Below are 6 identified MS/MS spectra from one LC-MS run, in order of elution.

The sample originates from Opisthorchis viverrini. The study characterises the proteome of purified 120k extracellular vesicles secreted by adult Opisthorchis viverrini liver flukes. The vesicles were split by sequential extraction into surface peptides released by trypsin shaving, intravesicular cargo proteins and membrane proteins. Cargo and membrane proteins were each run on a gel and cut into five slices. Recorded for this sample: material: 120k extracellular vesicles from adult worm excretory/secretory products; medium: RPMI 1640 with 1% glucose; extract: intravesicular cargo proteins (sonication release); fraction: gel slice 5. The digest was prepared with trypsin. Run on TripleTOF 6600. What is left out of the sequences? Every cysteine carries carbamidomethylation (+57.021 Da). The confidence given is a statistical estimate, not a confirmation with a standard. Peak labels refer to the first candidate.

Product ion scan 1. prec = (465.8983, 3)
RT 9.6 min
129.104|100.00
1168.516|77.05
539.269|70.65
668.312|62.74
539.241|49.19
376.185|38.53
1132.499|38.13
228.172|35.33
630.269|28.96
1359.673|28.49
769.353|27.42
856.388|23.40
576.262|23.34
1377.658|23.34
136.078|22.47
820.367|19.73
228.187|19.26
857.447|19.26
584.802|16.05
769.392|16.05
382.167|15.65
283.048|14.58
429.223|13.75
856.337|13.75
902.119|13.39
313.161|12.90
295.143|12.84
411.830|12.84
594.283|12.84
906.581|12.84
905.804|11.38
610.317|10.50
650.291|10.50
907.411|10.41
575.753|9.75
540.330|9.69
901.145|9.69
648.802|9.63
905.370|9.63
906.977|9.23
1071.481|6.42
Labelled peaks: 136.078 imm Y; 228.172 b2; 376.185 y3; 429.223 b8^2; 539.269 y4; 540.330 b5; 575.753 y10-H2O^2; 576.262 y10-NH3^2; 610.317 b6-NH3; 630.269 internal PSQSTE; 648.802 y11^2; 650.291 y5-H2O; 668.312 y5; 769.353 y6; 856.388 y7; 857.447 b8; 1071.481 y9; 1168.516 y10
Potential peptides:
  VKPSQSTEYNSR [99%]
Cleavages seen: 8 of 11
Protein's organism: Opisthorchis viverrini

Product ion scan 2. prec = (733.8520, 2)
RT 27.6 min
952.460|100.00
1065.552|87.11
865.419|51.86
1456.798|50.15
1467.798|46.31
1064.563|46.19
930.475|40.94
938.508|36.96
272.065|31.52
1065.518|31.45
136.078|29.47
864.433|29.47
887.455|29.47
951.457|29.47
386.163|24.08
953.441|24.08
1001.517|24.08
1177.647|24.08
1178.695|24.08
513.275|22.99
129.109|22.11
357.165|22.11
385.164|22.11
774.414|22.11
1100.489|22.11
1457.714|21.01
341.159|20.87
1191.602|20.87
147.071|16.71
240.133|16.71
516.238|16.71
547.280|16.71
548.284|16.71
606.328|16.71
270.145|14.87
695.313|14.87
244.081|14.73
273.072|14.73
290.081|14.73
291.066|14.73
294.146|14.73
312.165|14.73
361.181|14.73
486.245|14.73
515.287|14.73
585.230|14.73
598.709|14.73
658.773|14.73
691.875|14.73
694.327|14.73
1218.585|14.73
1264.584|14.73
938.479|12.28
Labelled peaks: 272.065 b2-H2O; 290.081 b2; 361.181 y3; 385.164 b3-H2O; 516.238 b4; 547.280 y5; 694.327 y6; 864.433 y8; 887.455 y9-CH4SO; 951.457 y9; 1064.563 y10; 1177.647 y11
Potential peptides:
  ECILSGLM(ox)SVEGR [99%]
Cleavages seen: 7 of 12
Protein's organism: Opisthorchis viverrini

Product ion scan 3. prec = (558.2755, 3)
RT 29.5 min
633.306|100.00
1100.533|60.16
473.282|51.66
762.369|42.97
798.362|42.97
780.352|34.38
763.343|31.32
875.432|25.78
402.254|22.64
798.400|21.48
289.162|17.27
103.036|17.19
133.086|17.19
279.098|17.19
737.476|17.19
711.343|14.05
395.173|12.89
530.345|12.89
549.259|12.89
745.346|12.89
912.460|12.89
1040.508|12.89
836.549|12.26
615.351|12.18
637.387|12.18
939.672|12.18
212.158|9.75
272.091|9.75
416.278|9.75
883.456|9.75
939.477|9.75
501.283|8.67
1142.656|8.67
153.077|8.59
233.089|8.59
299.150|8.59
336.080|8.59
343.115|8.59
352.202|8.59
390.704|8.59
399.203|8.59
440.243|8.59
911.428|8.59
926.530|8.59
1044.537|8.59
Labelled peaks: 289.162 y2; 352.202 b3; 402.254 y3; 473.282 y4; 633.306 y5; 711.343 b6; 745.346 y6-NH3; 762.369 y6; 780.352 b7-H2O; 798.362 b7; 875.432 y7; 883.456 a8; 911.428 b8; 1040.508 b9
Potential peptides:
  THLPFDSIECALNR [99%]
Cleavages seen: 8 of 13

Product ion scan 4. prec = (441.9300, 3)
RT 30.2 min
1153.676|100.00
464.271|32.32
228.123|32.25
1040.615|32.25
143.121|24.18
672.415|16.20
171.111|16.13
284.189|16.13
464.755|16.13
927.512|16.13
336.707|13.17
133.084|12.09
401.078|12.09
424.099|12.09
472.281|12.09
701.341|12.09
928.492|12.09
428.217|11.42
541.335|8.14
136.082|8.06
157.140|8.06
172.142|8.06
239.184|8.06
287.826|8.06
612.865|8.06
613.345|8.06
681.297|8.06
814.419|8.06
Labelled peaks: 143.121 a2; 171.111 b2; 284.189 b3; 428.217 y4; 464.271 y8^2; 612.865 y11^2; 701.341 y6; 814.419 y7; 927.512 y8; 1040.615 y9; 1153.676 y10
Potential peptides:
  VALLLLCLHGSK [99%]
Cleavages seen: 7 of 11
Protein's organism: Opisthorchis viverrini

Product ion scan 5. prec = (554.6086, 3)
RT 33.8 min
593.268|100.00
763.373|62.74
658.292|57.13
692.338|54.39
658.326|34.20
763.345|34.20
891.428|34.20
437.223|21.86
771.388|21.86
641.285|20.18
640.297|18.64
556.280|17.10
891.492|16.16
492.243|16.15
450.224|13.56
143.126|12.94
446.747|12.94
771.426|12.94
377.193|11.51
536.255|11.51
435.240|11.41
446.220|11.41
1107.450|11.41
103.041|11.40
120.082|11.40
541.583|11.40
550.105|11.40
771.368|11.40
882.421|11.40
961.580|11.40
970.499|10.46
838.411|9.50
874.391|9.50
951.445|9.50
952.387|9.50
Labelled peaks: 377.193 y3; 437.223 y8-H2O^2; 446.220 y8^2; 593.268 y5; 640.297 b6-H2O; 641.285 b6-NH3; 658.292 b6; 658.326 y12-NH3^2; 692.338 y6; 763.373 y7; 771.388 b7; 874.391 y8-NH3; 882.421 b8-NH3; 891.428 y8; 970.499 b9
Potential peptides:
  LSEEQAIQAVTDAMR [90%]
Cleavages seen: 6 of 14

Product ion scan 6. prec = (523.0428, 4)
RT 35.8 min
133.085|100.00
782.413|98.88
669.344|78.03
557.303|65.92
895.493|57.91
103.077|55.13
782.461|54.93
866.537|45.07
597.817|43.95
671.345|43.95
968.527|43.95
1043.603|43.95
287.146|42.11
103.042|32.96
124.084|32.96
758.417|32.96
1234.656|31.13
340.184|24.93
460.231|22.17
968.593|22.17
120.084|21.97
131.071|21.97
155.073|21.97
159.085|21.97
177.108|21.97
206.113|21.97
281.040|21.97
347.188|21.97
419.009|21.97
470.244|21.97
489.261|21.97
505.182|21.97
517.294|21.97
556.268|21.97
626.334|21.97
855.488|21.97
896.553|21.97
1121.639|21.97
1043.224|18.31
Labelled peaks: 340.184 internal IPE; 556.268 b4; 557.303 y5; 597.817 y11^2; 669.344 b5; 671.345 y6; 758.417 b13-NH3^2; 782.413 b6; 855.488 y8; 895.493 b7; 968.527 y9; 1121.639 b9; 1234.656 b10
Potential peptides:
  RHDFLLIPELAINPLGDR [90%]
Cleavages seen: 8 of 17
Protein's organism: Opisthorchis viverrini